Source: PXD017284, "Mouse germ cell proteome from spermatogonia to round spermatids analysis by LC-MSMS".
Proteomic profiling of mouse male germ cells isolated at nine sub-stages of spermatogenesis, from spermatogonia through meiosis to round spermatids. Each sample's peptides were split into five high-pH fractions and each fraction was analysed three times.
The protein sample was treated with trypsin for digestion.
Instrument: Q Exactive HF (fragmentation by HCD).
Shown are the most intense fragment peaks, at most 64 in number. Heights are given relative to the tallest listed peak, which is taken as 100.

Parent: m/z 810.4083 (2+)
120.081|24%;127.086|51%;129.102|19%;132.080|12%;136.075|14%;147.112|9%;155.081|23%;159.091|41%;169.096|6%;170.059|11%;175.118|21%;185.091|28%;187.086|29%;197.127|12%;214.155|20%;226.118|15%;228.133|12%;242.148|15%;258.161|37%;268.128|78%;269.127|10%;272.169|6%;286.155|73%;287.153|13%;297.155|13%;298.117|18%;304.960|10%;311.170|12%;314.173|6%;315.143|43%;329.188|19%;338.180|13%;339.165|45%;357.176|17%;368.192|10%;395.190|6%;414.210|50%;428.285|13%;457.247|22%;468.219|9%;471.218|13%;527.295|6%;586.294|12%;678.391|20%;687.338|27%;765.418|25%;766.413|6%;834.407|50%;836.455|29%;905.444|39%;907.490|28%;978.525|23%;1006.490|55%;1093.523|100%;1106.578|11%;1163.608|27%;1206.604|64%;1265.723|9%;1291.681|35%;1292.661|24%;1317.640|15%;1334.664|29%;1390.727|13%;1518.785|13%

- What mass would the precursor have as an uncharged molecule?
  1618.802 Da = 2 × (m/z − 1.00728).

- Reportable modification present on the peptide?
  No modifications to list.

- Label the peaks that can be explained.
  y1 175.118
y2 272.169
y3 329.188
y4 457.247
y5 586.294
y6 687.338
y7 834.407
y8 905.444
y9 1006.490
y10 1093.523
y11 1206.604
y12 1334.664
b2 286.155
b3 414.210
b4 527.295
y12-NH3 1317.640
a2 258.161
internal GP-CO 127.086
internal GP 155.081
internal QL-CO 214.155
internal QL 242.148
internal WQ 315.143
immonium F 120.081
immonium W 159.091

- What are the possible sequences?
  * VWQLSTAFTEQGPR | 99%

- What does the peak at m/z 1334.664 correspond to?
  m/z 1334.664 is labelled y12, which refers to the last 12 residues (QLSTAFTEQGPR), charge 1+.